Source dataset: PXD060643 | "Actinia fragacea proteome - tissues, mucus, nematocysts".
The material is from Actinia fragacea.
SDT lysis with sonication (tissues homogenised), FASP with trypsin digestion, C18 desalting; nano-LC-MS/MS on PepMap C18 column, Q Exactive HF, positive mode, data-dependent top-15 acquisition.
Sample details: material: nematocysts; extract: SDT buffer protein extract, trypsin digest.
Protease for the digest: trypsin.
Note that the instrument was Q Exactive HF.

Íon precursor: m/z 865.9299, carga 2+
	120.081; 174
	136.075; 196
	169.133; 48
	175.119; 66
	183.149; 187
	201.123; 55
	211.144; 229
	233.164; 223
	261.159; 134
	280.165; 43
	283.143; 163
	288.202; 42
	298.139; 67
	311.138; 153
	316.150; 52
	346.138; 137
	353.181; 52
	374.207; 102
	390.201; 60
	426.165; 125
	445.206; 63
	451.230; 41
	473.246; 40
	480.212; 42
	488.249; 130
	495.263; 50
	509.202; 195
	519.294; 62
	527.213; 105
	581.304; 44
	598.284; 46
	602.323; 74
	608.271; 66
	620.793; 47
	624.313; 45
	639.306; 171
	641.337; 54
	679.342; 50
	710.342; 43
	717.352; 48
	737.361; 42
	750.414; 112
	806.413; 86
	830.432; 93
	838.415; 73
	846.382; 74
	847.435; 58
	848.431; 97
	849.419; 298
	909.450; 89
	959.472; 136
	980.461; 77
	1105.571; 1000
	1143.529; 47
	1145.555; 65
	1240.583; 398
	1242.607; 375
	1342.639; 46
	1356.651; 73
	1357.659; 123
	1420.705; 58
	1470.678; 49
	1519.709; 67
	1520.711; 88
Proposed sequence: YFDTVPVATSMC(cam)VLK
ID confidence: 99%
Modifications: carbamidomethylation on C12; Elemental formula: C78H123N17O23S2; Monoisotopic mass: 1729.8419 Da; Matched intensity: 36%; Backbone bonds with an ion: 8 of 14; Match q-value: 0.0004; Source protein: Splicing factor 3B subunit 3 (LOC116300585, A0A6P8I9Q4); Protein positions: 329-343; Neutral mass: 1729.845 Da; Order not fixed by the main ion series: Y1-F2, P6-V7, S10-M11, C12-K15
Fragment annotation: 120.081 -> imm. F, 136.075 -> imm. Y, 283.143 -> a2, 298.139 -> int DTV-H2O, 311.138 -> b2, 316.150 -> int DTV, 426.165 -> b3, 509.202 -> b4-H2O, 519.294 -> y4, 527.213 -> b4, 608.271 -> b5-H2O, 737.361 -> y6, 838.415 -> y7, 909.450 -> y8, 1105.571 -> y10, 1420.705 -> y13